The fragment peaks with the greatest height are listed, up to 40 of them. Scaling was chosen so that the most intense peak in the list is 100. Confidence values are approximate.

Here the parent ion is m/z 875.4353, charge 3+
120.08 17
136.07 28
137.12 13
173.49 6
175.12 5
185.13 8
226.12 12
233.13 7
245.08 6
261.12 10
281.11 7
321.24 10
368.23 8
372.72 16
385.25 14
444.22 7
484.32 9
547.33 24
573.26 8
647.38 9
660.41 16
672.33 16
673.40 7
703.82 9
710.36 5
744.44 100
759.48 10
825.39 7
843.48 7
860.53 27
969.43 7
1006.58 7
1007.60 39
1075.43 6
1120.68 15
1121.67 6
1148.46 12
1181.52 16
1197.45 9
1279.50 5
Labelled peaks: 185.13 -> y1+ | 321.24 -> y2+ | 547.33 -> y4+ | 660.41 -> y5+ | 759.48 -> y6+ | 860.53 -> y7+ | 1007.60 -> y8+ | 1120.68 -> y9+ | 673.40 -> y11++ | 710.36 -> b6+ | 825.39 -> b7+ | 969.43 -> b9+ | 1279.50 -> b11+ | 1181.52 -> b11-H3PO4+ | 703.82 -> b13-H3PO4++ | 226.12 -> internal-PQ | 120.08 -> Imm-F | 1121.67 -> y9+ iso1
Match: K[+8.0142]IEEAMDGSET[+79.9663]PQLFTVLPEK[+8.0142]R[+10.0083]
Confidence in the match: 80%
Not ruled out: K[+8.0142]IEEAMDGS[+79.9663]ETPQLFTVLPEK[+8.0142]R[+10.0083] (20%)
Organism: Homo sapiens

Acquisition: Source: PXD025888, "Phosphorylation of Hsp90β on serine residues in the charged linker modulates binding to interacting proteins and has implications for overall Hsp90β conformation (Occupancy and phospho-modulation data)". Sample: Homo sapiens. Spectra from Orbitrap Fusion.